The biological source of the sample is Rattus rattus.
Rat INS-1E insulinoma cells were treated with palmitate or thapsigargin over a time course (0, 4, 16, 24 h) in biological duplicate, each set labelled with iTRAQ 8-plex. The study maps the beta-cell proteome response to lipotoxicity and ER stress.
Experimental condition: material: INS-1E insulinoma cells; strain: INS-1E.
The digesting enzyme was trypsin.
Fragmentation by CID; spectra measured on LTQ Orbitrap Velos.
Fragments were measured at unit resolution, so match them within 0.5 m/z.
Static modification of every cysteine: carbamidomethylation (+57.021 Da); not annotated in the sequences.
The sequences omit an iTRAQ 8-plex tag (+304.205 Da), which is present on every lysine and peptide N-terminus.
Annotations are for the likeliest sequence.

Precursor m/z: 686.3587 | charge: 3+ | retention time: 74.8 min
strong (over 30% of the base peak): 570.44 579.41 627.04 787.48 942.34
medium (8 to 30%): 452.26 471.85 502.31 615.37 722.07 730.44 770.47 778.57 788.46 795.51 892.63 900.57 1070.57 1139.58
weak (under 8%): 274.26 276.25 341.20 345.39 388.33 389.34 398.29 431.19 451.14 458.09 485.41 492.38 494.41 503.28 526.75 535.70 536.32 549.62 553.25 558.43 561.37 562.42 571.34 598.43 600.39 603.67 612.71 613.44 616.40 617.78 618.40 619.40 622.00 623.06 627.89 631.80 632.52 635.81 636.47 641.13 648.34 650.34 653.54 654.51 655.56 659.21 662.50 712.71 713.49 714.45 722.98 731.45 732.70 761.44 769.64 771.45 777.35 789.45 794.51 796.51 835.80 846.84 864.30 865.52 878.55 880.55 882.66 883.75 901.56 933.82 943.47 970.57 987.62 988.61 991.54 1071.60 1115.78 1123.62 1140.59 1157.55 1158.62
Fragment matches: y2 (274.26) | y3 (388.33) | y4 (502.31) | y5 (615.37) | y6 (730.44) | y7 (787.48) | y8 (900.57) | y9 (987.62) | y9++ (494.41) | y11++ (631.80) | b1 (452.26) | b4 (795.51) | b5++ (471.85) | b6 (1070.57) | b7 (1157.55) | b7++ (579.41) | b10++ (722.07) | b11++ (778.57) | b13++ (892.63) | b14++ (942.34) | y7-NH3 (770.47) | y9-NH3 (970.57) | b7-H2O (1139.58) | b7-H2O++ (570.44) | b8-H2O++ (627.04) | y4 iso1 (503.28) | y5 iso1 (616.40) | y6 iso1 (731.45) | y7-NH3 iso1 (771.45) | y7 iso1 (788.46) | b4 iso1 (796.51) | y8 iso1 (901.56) | y9 iso1 (988.61) | b6 iso1 (1071.60) | b7 iso1 (1158.62)
Potential peptides:
1. M[+15.9949]TELFQSLGDLNNVR: firm
Formula: C81[13C]7H145N24[15N]O29S; Bond coverage: 12 of 14; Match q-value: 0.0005; Measured neutral mass: 2056.054 Da